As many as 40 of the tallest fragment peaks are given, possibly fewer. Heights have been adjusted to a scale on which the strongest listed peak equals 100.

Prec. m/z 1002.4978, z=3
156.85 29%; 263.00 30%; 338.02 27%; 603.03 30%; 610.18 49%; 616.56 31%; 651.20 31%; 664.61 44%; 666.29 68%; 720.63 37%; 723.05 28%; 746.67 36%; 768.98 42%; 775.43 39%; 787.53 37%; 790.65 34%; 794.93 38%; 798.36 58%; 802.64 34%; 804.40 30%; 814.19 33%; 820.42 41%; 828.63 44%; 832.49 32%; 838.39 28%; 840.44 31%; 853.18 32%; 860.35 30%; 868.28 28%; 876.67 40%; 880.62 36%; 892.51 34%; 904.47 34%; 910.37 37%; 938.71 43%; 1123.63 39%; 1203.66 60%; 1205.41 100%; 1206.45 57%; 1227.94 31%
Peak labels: 156.85 -> b2, 338.02 -> y2, 603.03 -> y11^2+, 666.29 -> y5, 838.39 -> y7, 1205.41 -> y11, 1206.45 -> y11 isotope
Possible identities:
1) VGPAADAAAANAFGVLLQYPGVNGDVNDYR - 60%
2) something else - 40%
Measured neutral mass: 3004.472 Da

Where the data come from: The sample was sourced from Cupriavidus necator H16. Sample conditions: strain: H16 (ATCC 17699); material: cell pellet; medium: defined minimal medium DSM 55 modified. Cleavage enzyme: trypsin. Spectra from Orbitrap Fusion Lumos. Low-resolution MS/MS; allow 0.5 m/z on fragment masses.